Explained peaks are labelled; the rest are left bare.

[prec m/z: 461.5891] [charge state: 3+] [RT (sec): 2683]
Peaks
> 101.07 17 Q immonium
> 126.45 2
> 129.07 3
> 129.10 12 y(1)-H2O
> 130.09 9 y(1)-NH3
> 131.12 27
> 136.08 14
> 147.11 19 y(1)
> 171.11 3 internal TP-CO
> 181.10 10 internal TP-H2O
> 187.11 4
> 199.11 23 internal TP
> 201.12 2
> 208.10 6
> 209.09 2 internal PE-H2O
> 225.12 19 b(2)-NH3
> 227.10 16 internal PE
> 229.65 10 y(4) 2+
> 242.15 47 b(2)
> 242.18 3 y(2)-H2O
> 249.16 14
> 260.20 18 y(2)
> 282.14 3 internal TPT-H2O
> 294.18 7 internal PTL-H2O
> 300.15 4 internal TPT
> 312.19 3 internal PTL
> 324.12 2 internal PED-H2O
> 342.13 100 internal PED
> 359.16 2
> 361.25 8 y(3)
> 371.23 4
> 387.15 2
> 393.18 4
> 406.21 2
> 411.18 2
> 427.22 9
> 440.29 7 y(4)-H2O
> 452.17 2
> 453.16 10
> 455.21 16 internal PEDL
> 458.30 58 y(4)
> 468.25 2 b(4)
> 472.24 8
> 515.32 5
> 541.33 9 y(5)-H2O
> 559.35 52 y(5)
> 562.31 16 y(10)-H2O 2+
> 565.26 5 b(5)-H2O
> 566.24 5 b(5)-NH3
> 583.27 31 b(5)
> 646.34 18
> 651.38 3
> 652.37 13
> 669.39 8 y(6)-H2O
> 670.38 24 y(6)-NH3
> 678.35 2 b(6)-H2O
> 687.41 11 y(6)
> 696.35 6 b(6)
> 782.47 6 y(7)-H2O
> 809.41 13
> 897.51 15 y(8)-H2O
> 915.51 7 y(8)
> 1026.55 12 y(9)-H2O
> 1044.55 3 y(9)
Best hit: IQPEDLQTPTLK (99%)
Formula: C61H103N15O21
Calculated mass: 1381.7453 Da
Bond coverage: 10 of 11
Organism: Sordaria macrospora
Measured neutral mass: 1381.745 Da
Stretches of unproven order: I1-Q2

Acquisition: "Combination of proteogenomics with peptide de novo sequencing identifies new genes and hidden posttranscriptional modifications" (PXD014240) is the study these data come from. The sample under study is from Sordaria macrospora. Experimental condition: strain: R19027 (wild type); genotype: wild type; genome: PRJNA391581; material: mycelium; time: 7 days; medium: BMM liquid medium; method: trypsin digestion, pH 8. Enzyme: trypsin.